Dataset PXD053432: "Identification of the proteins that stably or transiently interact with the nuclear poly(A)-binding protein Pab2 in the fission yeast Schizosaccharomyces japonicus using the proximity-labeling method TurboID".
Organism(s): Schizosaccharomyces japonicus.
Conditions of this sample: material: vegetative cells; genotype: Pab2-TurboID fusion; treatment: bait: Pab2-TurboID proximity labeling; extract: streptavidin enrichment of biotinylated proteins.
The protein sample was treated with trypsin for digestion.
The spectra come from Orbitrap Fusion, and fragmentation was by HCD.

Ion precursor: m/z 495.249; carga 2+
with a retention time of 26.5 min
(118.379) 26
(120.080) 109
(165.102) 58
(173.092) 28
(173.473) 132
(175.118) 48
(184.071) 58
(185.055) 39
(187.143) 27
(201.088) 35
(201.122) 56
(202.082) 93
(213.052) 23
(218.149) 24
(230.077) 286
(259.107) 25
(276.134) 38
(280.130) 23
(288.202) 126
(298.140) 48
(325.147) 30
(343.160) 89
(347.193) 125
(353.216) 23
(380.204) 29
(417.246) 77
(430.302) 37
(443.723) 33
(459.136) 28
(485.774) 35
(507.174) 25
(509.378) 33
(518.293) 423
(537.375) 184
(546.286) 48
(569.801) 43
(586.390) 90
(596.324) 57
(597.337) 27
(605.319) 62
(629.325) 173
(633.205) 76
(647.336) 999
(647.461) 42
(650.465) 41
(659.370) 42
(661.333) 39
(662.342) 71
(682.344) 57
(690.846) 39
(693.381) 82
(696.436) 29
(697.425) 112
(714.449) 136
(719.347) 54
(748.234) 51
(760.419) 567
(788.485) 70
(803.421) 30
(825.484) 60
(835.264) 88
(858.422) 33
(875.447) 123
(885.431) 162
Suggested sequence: NDIETELR
Probability correct: 0.99
PTMs: none; Theoretical neutral mass: 988.4825 Da; Intensity explained: 52%; Cleavages seen: 7 of 7; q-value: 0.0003; Order not fixed by the main ion series: none
Marked peaks: 175.118 (y1) | 288.202 (y2) | 417.246 (y3) | 518.293 (y4) | 647.336 (y5) | 760.419 (y6) | 875.447 (y7) | 230.077 (b2) | 343.160 (b3) | 629.325 (y5-H2O) | 858.422 (y7-NH3) | 213.052 (b2-NH3) | 325.147 (b3-H2O) | 202.082 (a2)